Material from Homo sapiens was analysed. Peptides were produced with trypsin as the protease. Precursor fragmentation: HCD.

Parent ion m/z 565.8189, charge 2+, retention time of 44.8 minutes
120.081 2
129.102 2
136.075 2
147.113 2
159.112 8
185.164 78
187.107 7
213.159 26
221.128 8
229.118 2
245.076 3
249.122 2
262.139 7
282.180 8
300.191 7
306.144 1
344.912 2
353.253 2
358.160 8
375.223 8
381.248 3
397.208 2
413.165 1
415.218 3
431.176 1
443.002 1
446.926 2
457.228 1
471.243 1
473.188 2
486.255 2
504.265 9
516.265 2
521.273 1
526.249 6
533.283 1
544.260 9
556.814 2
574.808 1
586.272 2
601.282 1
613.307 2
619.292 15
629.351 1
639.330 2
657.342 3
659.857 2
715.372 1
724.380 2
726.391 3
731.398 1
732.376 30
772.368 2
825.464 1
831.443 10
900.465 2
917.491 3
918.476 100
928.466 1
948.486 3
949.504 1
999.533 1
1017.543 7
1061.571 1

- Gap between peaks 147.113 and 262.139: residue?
  Gap of 115.026 observed, consistent with residue mass 115.027 for aspartate (D).

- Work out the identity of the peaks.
  918.476: y(8)+, 185.164: a(2)+, 732.376: y(6)+, 213.159: b(2)+, 619.292: y(5)+, 831.443: y(7)+, 504.265: y(4)+, 282.180: b(3)-H2O+, 159.112: internal VS-CO, 375.223: y(3)+, 358.160: internal IDQ[Deamidated], 1017.543: y(9)+, 300.191: b(3)+, 187.107: internal VS, 262.139: y(2)+, 381.248: b(4)-H2O+, 245.076: internal DQ[Deamidated], 415.218: internal SVID, 147.113: y(1)+, 129.102: y(1)-H2O+, 486.255: y(4)-H2O+, 229.118: internal ID, 473.188: internal DQ[Deamidated]ID, 900.465: y(8)-H2O+, 556.814: p-H2O++, 471.243: internal IDQ[Deamidated]I, 457.228: internal VIDQ[Deamidated], 999.533: y(9)-H2O+, 601.282: y(5)-H2O+

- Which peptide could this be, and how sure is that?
  LVSVIDQ[Deamidated]IDK
Reliability: almost certain, 99%
Other possibilities: -

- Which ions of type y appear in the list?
  y1, y2, y3, y4, y5, y6, y7, y8 and y9.

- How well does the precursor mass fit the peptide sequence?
  Against the calculated m/z of 565.8188, the error is +0.2 ppm.